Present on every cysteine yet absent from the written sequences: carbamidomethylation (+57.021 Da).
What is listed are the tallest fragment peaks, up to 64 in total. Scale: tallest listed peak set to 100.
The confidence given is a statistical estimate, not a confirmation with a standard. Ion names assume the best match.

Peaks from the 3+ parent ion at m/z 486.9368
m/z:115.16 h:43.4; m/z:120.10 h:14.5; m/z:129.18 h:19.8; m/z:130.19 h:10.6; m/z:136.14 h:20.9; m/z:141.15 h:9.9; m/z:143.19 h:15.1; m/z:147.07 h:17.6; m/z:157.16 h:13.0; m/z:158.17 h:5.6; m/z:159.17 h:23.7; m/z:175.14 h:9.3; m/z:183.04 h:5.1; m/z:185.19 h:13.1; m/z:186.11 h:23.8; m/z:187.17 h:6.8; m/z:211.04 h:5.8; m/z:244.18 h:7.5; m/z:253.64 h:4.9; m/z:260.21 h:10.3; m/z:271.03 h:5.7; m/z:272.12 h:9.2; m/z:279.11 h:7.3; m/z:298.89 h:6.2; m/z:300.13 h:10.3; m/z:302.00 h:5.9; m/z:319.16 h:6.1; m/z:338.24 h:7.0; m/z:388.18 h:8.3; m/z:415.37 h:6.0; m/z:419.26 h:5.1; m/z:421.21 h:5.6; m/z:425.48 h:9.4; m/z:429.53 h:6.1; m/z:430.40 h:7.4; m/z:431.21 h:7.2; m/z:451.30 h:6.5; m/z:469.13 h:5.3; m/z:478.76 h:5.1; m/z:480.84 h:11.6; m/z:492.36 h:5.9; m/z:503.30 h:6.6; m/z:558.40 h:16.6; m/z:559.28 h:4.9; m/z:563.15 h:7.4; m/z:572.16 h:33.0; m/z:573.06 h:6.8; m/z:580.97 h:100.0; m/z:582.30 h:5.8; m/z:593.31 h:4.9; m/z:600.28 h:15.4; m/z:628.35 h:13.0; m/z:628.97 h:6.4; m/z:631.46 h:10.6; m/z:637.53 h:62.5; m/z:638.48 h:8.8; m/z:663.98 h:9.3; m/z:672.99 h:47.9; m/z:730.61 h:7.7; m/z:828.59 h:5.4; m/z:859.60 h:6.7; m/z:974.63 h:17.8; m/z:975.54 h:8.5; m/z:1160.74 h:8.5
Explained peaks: y1 (147.07), y2 (260.21), y3 (388.18), y4 (503.30), y5 (631.46), y6 (730.61), y7 (859.60), y7^2 (430.40), y8 (974.63), y9 (1160.74), y9^2 (580.97), y10^2 (637.53), y10^3 (425.48), y11^2 (672.99), b1 (115.16), b2 (186.11), b5 (600.28), y1-H2O (129.18), y10-H2O^2 (628.35), y11-H2O^2 (663.98), b5-H2O (582.30), immonium W (159.17), y8 13C (975.54)
Best hit: (carb)-AALWDEVKDKLK
Assignment confidence: 85%
Runners-up: none
Mods: carbamylation on the N-terminus
Error: +0.5 ppm
Share of listed intensity explained: 57%
Bonds covered: 11 of 11
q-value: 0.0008
Protein's organism: Methylorubrum extorquens

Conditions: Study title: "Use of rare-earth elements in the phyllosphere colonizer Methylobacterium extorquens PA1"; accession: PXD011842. The sample is from Methylorubrum extorquens PA1. Sample details: strain: PA1; material: bacterial cells; setting: in planta (Arabidopsis thaliana phyllosphere). The peptides come from proteins digested with trypsin. Note that the data were acquired on Orbitrap Fusion with HCD fragmentation. Fragment masses are of low resolution, good to about 0.5 m/z.